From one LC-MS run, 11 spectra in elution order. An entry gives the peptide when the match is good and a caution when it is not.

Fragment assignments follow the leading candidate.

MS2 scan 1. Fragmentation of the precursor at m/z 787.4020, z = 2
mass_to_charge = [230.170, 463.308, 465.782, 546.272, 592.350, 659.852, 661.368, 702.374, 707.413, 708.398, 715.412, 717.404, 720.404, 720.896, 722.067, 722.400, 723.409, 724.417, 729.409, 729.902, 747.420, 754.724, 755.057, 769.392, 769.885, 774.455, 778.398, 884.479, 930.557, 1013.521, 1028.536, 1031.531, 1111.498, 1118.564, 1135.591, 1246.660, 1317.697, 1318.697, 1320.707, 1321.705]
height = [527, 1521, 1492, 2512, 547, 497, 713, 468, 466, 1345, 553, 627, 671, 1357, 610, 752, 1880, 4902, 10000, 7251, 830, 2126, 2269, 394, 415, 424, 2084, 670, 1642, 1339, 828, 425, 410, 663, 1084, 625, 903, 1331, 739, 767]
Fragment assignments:
y_2 +SK[+229.1629] 463.308
y_3 +E 592.350
y_6 +RLS[+79.9663] 1028.536
b_3 +[+229.1629]-SND 546.272
b_4 +R 702.374
b_7 +LS[+79.9663]E 1111.498
y_4-H3PO4 661.368
y_5-H3PO4 774.455
y_6-H3PO4 930.557
y_6-H3PO4++ 465.782
b_6-H3PO4 884.479
b_7-H3PO4 1013.521
parent-H2O++ 778.398
tag ion 230.170
Candidate peptides:
1) [+229.1629]-SNDRLS[+79.9663]ESK[+229.1629] (confidence 99%)
Modifications: a TMT 6/10/11-plex tag on the N-terminus, phosphorylation on S6 and a TMT 6/10/11-plex tag on K9
Calculated monoisotopic mass: 1572.7914 Da
Share of listed intensity explained: 26%
Cleavages seen: 4 of 8
Protein's organism: Plasmodium falciparum
Measured neutral mass: 1572.789 Da
Order not shown by the fragments: S1-D3, L5-S6, S8-K9

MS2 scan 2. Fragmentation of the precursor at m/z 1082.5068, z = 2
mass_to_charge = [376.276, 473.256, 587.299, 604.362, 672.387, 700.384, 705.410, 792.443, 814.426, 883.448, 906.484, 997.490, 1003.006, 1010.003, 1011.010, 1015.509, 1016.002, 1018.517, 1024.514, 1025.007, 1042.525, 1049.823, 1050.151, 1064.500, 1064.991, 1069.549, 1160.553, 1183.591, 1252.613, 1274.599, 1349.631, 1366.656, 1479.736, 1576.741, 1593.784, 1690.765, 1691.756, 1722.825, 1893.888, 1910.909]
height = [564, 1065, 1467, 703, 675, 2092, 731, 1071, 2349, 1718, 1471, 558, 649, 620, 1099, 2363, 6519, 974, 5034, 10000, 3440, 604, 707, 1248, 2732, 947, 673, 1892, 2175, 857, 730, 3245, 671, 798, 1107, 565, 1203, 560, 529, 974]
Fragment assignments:
y_1 +K[+229.1629] 376.276
y_3 +NN 604.362
y_4 +T 705.410
y_5 +S 792.443
y_6 +N 906.484
y_7 +Y 1069.549
y_8 +N 1183.591
y_12 1691.756
b_2 +[+229.1629]-NE 473.256
b_3 +N 587.299
b_4 +I 700.384
b_5 +N 814.426
y_9-H3PO4 1252.613
y_10-H3PO4 1366.656
y_11-H3PO4 1479.736
y_12-H3PO4 1593.784
y_13-H3PO4 1722.825
b_6-H3PO4 883.448
b_7-H3PO4 997.490
b_8-H3PO4 1160.553
b_9-H3PO4 1274.599
b_13-H3PO4 1690.765
a_4 672.387
Candidate peptides:
1) [+229.1629]-NENINS[+79.9663]NYNSTNNK[+229.1629] (confidence 99%)
Modifications: a TMT 6/10/11-plex tag on the N-terminus, phosphorylation on S6 and a TMT 6/10/11-plex tag on K14
Calculated monoisotopic mass: 2162.9999 Da
Share of listed intensity explained: 42%
Cleavages seen: 11 of 13
Protein's organism: Plasmodium falciparum
Measured neutral mass: 2162.999 Da
Order not shown by the fragments: N1-E2

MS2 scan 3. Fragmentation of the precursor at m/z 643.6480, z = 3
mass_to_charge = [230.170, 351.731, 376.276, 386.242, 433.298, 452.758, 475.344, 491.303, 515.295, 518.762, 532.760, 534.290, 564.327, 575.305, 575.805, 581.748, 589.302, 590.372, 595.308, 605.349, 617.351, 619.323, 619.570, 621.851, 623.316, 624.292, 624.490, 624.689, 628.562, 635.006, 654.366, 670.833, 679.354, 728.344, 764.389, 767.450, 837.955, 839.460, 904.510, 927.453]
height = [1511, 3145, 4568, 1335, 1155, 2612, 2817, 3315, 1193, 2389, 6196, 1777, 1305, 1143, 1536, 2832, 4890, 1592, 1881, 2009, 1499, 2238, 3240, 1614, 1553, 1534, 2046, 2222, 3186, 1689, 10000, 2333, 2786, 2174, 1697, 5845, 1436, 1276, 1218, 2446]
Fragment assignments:
y_1 +K[+229.1629] 376.276
y_2 +D 491.303
y_3 +Y 654.366
y_4 +L 767.450
y_5 +H 904.510
y_5++ 452.758
y_6++ +Y 534.290
b_7++ 581.748
b_5-H3PO4 764.389
b_6-H3PO4 927.453
b_7-H3PO4++ 532.760
b_8-H3PO4++ 589.302
b_9-H3PO4++ 670.833
b_10-H3PO4++ 728.344
tag ion 230.170
Candidate peptides:
1) [+229.1629]-DNS[+79.9663]HVYHLYDK[+229.1629] (confidence 99%)
Modifications: a TMT 6/10/11-plex tag on the N-terminus, phosphorylation on S3 and a TMT 6/10/11-plex tag on K11
Calculated monoisotopic mass: 1927.9235 Da
Share of listed intensity explained: 53%
Cleavages seen: 6 of 10
Protein's organism: Plasmodium falciparum
Measured neutral mass: 1927.922 Da
Order not shown by the fragments: D1-V5

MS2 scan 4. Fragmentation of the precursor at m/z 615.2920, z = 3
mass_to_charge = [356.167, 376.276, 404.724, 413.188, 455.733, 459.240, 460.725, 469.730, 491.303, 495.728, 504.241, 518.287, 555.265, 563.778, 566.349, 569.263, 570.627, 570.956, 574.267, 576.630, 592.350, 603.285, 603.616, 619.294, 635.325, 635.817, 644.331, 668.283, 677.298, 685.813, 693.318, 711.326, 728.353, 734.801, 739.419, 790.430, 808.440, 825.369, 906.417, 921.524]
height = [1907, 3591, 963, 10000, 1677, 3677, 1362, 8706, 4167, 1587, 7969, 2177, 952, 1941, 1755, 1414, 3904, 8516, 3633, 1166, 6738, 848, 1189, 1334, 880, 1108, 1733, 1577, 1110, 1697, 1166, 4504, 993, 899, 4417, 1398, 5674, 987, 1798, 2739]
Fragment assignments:
y_1 +K[+229.1629] 376.276
y_2 +D 491.303
y_3 +T 592.350
y_4 +F 739.419
y_5 +S[+79.9663] 906.417
y_9++ 693.318
b_2 +[+229.1629]-ND 459.240
b_3 +D 574.267
b_4 +H 711.326
b_4++ 356.167
b_5 +N 825.369
b_5++ 413.188
b_6++ +L 469.730
b_10++ 734.801
y_5-H3PO4 808.440
y_5-H3PO4++ 404.724
y_6-H3PO4 921.524
y_7-H3PO4++ 518.287
y_9-H3PO4++ 644.331
b_6-H2O++ 460.725
b_7-H3PO4++ 504.241
b_9-H2O++ 668.283
b_10-H3PO4++ 685.813
Candidate peptides:
1) [+229.1629]-NDDHNLS[+79.9663]FTDK[+229.1629] (confidence 99%)
Modifications: a TMT 6/10/11-plex tag on the N-terminus, phosphorylation on S7 and a TMT 6/10/11-plex tag on K11
Calculated monoisotopic mass: 1842.8555 Da
Share of listed intensity explained: 72%
Cleavages seen: 9 of 10
Protein's organism: Plasmodium falciparum
Measured neutral mass: 1842.854 Da
Order not shown by the fragments: N1-D2

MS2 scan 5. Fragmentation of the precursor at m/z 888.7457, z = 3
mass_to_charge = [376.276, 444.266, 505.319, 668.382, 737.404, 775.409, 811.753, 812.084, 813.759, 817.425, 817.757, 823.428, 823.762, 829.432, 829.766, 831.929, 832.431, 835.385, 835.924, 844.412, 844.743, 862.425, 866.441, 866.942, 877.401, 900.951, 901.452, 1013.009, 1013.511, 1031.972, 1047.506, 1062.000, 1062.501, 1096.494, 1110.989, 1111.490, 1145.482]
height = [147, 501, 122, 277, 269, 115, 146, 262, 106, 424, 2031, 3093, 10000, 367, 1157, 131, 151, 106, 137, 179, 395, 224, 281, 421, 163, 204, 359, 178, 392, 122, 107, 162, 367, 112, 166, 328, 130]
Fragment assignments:
y_1 +K[+229.1629] 376.276
y_2 +E 505.319
y_3 +Y 668.382
y_4 +S[+79.9663] 835.385
y_15++ 1110.989
b_2 +[+229.1629]-VD 444.266
b_12++ 831.929
y_4-H3PO4 737.404
y_15-H3PO4++ 1062.000
b_13-H3PO4++ 866.441
b_12++ isotope 832.431
b_13-H3PO4++ isotope 866.942
y_15-H3PO4++ isotope 1062.501
y_15++ isotope 1111.490
Candidate peptides:
1) [+229.1629]-VDHNNNNLLERNS[+79.9663]S[+79.9663]YEK[+229.1629] (confidence 90%)
Modifications: a TMT 6/10/11-plex tag on the N-terminus, phosphorylation on S13, phosphorylation on S14 and a TMT 6/10/11-plex tag on K17
Calculated monoisotopic mass: 2663.2148 Da
Share of listed intensity explained: 14%
Cleavages seen: 6 of 16
Protein's organism: Plasmodium falciparum
Measured neutral mass: 2663.215 Da
Order not shown by the fragments: V1-D2, H3-N12

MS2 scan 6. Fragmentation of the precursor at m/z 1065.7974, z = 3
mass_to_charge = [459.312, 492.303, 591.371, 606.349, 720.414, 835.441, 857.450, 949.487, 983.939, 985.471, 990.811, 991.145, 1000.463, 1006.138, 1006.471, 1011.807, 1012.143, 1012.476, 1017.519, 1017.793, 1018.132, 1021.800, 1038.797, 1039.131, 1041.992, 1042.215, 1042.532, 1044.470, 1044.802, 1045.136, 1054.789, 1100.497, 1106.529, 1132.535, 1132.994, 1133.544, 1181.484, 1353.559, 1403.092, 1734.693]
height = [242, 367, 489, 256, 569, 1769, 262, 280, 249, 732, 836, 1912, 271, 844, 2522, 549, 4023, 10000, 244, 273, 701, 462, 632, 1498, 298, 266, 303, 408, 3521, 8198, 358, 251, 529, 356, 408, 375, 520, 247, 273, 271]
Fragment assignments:
y_7 1106.529
b_2 +[+229.1629]-YV 492.303
b_3 +V 591.371
b_4 +E 720.414
b_5 +D 835.441
b_6 +N 949.487
y_2-CH4SO 459.312
y_3-CH4SO 606.349
y_5-CH4SO 857.450
y_7-CH4SO 1042.532
parent-CH4SO+++ 1044.470
Candidate peptides:
1) [+229.1629]-YVVEDNNS[+79.9663]NMEEEQVNANHM[+15.9949]M[+15.9949]K[+229.1629] (confidence 85%)
Modifications: a TMT 6/10/11-plex tag on the N-terminus, phosphorylation on S8, oxidation on M20, oxidation on M21 and a TMT 6/10/11-plex tag on K22
Calculated monoisotopic mass: 3194.3762 Da
Share of listed intensity explained: 12%
Cleavages seen: 6 of 21
Measured neutral mass: 3194.370 Da
Order not shown by the fragments: Y1-V2, N7-V15, N16-K22

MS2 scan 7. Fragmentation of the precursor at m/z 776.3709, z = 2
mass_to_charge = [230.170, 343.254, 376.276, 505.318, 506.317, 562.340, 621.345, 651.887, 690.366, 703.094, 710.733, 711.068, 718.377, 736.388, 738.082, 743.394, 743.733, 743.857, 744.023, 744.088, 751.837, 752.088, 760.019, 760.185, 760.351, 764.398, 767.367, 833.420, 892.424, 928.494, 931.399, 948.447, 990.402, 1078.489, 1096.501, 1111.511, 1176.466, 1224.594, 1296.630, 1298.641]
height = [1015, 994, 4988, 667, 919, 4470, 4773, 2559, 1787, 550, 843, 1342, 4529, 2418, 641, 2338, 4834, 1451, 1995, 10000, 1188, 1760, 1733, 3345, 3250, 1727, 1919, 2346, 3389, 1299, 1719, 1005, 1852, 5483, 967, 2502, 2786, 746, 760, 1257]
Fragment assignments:
y_1 +K[+229.1629] 376.276
y_3 +AD 562.340
y_5 +SD 764.398
y_6 +S[+79.9663] 931.399
b_1 +[+229.1629]-L 343.254
b_2 +Y 506.317
b_3 +D 621.345
b_6 +S[+79.9663]SD 990.402
b_8 +AD 1176.466
y_6-H3PO4 833.420
y_7-H3PO4 948.447
y_8-H3PO4 1111.511
b_4-H3PO4 690.366
b_6-H3PO4 892.424
b_8-H3PO4 1078.489
parent-H2O++ 767.367
tag ion 230.170
Candidate peptides:
1) [+229.1629]-LYDS[+79.9663]SDADK[+229.1629] (confidence 98%)
Modifications: a TMT 6/10/11-plex tag on the N-terminus, phosphorylation on S4 and a TMT 6/10/11-plex tag on K9
Calculated monoisotopic mass: 1550.7271 Da
Share of listed intensity explained: 46%
Cleavages seen: 6 of 8
Protein's organism: Plasmodium falciparum
Measured neutral mass: 1550.727 Da
Order not shown by the fragments: S5-D6, A7-D8

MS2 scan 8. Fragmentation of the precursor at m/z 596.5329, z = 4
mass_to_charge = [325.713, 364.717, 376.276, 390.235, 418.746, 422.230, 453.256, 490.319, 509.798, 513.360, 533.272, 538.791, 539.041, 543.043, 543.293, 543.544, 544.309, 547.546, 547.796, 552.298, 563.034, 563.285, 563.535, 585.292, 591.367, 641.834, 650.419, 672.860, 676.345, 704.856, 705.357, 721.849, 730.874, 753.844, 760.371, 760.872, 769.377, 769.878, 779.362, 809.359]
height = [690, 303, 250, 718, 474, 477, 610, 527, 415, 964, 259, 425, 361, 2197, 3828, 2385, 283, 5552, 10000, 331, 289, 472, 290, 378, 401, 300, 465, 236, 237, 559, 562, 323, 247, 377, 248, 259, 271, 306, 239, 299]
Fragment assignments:
y_1 +K[+229.1629] 376.276
y_2 +N 490.319
y_3 +T 591.367
y_4++ +H 364.717
y_5++ +D 422.230
b_3 +[+229.1629]-GLL 513.360
b_4 +H 650.419
b_4++ 325.713
b_5++ +E 390.235
b_6++ +G 418.746
y_8-H3PO4++ 585.292
y_9-H3PO4++ 641.834
y_11-H3PO4++ 753.844
b_7-H3PO4++ 453.256
b_8-H3PO4++ 509.798
b_11-H3PO4++ 721.849
b_12-H3PO4++ 779.362
Candidate peptides:
1) [+229.1629]-GLLHEGS[+79.9663]LS[+79.9663]QEDHTNK[+229.1629] (confidence 99%)
Modifications: a TMT 6/10/11-plex tag on the N-terminus, phosphorylation on S7, phosphorylation on S9 and a TMT 6/10/11-plex tag on K16
Calculated monoisotopic mass: 2382.1024 Da
Share of listed intensity explained: 21%
Cleavages seen: 9 of 15
Protein's organism: Plasmodium falciparum
Measured neutral mass: 2382.102 Da
Order not shown by the fragments: G1-L3, S7-E11

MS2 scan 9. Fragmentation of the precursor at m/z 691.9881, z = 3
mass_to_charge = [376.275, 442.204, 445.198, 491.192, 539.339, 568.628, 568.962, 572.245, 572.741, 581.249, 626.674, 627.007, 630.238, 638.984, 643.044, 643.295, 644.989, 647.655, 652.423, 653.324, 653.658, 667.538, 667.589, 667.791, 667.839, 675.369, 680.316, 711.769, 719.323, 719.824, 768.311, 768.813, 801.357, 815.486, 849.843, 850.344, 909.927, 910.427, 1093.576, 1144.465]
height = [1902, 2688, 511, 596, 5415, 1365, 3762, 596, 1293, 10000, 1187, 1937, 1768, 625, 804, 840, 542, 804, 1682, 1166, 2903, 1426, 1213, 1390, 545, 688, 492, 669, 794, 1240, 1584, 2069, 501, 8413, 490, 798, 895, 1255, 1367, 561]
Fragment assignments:
y_1 +K[+229.1629] 376.275
y_2 +Y 539.339
y_3 +L 652.423
y_4 +Y 815.486
y_6 +YD 1093.576
b_7++ 491.192
b_9++ +YD 630.238
b_10++ +Y 711.769
b_11++ +L 768.311
b_12++ +Y 849.843
b_7-H3PO4++ 442.204
b_9-H3PO4++ 581.249
b_11-H3PO4++ 719.323
b_11-H3PO4++ isotope 719.824
b_11++ isotope 768.813
b_12++ isotope 850.344
Candidate peptides:
1) [+42.0106]-TENRS[+79.9663]RDYDYLYK[+229.1629] (confidence 55%)
2) [+42.0106]-T[+79.9663]ENRSRDYDYLYK[+229.1629] (confidence 30%)
Protein's organism: Plasmodium falciparum
Measured neutral mass: 2072.942 Da

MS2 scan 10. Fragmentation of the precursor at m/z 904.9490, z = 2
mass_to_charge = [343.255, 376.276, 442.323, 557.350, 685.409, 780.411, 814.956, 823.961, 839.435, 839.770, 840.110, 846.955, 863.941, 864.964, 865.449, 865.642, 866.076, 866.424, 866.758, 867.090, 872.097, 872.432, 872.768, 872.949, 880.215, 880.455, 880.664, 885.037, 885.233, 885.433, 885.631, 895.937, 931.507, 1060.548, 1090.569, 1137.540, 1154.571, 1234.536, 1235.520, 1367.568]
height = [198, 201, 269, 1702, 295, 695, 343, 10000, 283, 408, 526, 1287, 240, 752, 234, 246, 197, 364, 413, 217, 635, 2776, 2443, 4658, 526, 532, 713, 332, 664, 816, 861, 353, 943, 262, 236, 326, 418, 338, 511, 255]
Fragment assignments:
y_1 +K[+229.1629] 376.276
y_4 +EQM[+15.9949] 780.411
y_8 1367.568
b_1 +[+229.1629]-L 343.255
b_2 +V 442.323
b_3 +D 557.350
b_4 +Q 685.409
y_7-H3PO4 1154.571
y_7-H2O 1234.536
y_7-NH3 1235.520
b_6-H3PO4 931.507
b_7-H3PO4 1060.548
parent-CH4SO++ 872.949
parent-H2O++ 895.937
Candidate peptides:
1) [+229.1629]-LVDQYT[+79.9663]EQM[+15.9949]K[+229.1629] (confidence 99%)
Modifications: a TMT 6/10/11-plex tag on the N-terminus, phosphorylation on T6, oxidation on M9 and a TMT 6/10/11-plex tag on K10
Calculated monoisotopic mass: 1807.8833 Da
Share of listed intensity explained: 30%
Cleavages seen: 6 of 9
Protein's organism: Plasmodium falciparum
Measured neutral mass: 1807.883 Da
Order not shown by the fragments: Y5-T6, E7-M9

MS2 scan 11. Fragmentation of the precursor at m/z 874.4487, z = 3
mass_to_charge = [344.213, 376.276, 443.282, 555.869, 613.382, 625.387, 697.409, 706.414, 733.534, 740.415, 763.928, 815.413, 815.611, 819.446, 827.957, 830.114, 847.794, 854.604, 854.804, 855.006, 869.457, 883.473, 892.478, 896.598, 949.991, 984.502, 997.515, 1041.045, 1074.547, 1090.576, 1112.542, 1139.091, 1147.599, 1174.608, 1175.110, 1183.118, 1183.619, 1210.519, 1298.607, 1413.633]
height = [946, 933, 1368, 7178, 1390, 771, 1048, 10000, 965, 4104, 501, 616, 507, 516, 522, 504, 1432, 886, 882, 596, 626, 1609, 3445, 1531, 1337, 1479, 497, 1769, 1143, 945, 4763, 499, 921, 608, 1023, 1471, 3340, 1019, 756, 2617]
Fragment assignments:
y_1 +K[+229.1629] 376.276
y_2 +K[+229.1629] 733.534
y_3 +Y 896.598
y_5++ +TL 555.869
y_6++ +D 613.382
y_8++ +GE 706.414
y_9++ +D 763.928
y_10++ +Q 827.957
y_11++ +E 892.478
y_12++ +D 949.991
b_1 +[+229.1629]-N 344.213
b_2 +V 443.282
b_8 1210.519
y_8-H2O++ 697.409
y_10-NH3++ 819.446
y_11-H2O++ 883.473
y_13-H3PO4++ 984.502
y_14-H3PO4++ 1041.045
y_15-H3PO4++ 1090.576
b_4-H3PO4 625.387
b_5-H3PO4 740.415
b_6-H3PO4 869.457
b_7-H3PO4 997.515
b_8-H3PO4 1112.542
b_10-H3PO4 1298.607
b_11-H3PO4 1413.633
b_15-H3PO4++ 1074.547
Candidate peptides:
1) [+229.1629]-NVIS[+79.9663]DEQDGEDTLYK[+229.1629]K[+229.1629] (confidence 99%)
Modifications: a TMT 6/10/11-plex tag on the N-terminus, phosphorylation on S4, a TMT 6/10/11-plex tag on K15 and a TMT 6/10/11-plex tag on K16
Calculated monoisotopic mass: 2620.3242 Da
Share of listed intensity explained: 80%
Cleavages seen: 12 of 15
Protein's organism: Plasmodium falciparum
Measured neutral mass: 2620.324 Da
Order not shown by the fragments: I3-S4, G9-E10, T12-L13

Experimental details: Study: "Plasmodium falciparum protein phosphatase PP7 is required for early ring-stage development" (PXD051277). The sample is from Plasmodium falciparum 3D7. Saponin-lysed schizont pellets, urea lysis, LysC/trypsin digestion, TMT10plex labelling and pooling, SMOAC (TiO2 then Fe-NTA) phosphopeptide enrichment, basic reversed-phase fractionation; Orbitrap Eclipse with HCD MS2 or SPS-MS3 acquisition. Sample conditions: strain: 3D7 DiCre PP7-HA:loxP; material: schizonts (saponin-lysed parasite pellet); medium: RPMI 1640 with Albumax II in human erythrocytes; extract: SMOAC phosphopeptide enrichment, basic reversed-phase fractionation; tmt channels: vehicle (DMSO) vs rapamycin-induced PP7 disruption, 5 each; fraction: fraction 4. Digestion was done with trypsin. Spectra from Orbitrap Eclipse, fragmentation method CID.